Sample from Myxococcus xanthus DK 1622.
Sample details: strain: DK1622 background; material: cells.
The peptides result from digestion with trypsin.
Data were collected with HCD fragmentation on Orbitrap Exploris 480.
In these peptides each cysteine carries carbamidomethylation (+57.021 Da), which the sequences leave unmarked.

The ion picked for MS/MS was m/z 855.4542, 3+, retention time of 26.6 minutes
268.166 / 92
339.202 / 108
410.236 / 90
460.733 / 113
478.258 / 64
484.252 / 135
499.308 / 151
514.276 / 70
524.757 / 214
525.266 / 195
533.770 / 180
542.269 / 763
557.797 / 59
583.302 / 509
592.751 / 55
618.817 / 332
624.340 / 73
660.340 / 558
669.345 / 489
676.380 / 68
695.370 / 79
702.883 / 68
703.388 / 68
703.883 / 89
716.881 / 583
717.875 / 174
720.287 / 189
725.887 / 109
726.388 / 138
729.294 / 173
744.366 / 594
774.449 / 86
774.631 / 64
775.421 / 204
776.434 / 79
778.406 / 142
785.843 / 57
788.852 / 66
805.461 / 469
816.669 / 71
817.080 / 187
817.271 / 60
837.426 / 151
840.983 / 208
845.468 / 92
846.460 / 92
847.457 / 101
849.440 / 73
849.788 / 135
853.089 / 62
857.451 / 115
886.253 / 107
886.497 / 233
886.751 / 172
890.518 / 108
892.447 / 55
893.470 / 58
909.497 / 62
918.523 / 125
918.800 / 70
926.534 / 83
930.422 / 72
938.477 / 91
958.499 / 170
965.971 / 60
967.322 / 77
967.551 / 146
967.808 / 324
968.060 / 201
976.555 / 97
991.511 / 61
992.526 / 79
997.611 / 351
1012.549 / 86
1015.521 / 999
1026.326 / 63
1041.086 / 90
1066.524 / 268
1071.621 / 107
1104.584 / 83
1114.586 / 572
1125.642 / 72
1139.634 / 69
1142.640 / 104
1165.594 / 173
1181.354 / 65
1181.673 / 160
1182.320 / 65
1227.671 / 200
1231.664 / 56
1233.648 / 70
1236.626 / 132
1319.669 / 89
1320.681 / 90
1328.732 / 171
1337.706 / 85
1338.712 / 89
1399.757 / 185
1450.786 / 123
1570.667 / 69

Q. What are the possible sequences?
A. RAEGQPPTTQVATLVGTLPYHEAK
Chance of being right: 0.99

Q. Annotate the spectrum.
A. 460.733 is b9-H2O++, 484.252 is y4+, 514.276 is a5+, 524.757 is b10-H2O++, 525.266 is int PPTTQ, 533.770 is b10++, 542.269 is b5+, 557.797 is y10++, 583.302 is b11++, 618.817 is b12++, 624.340 is int PPTTQV, 660.340 is b13-H2O++, 669.345 is b13++, 716.881 is b14-H2O++, 725.887 is b14++, 726.388 is b14++ iso1, 744.366 is y6+, 775.421 is b15++, 837.426 is b8+, 849.440 is precursor-H2O+++, 849.788 is precursor-NH3+++, 857.451 is y7+, 938.477 is b9+, 958.499 is y8+, 1015.521 is y9+, 1066.524 is b10+, 1104.584 is y21++, 1114.586 is y10+, 1165.594 is b11+, 1227.671 is y11+, 1236.626 is b12+, 1319.669 is b13-H2O+, 1320.681 is b13-H2O+ iso1, 1328.732 is y12+, 1399.757 is y13+, 1450.786 is b14+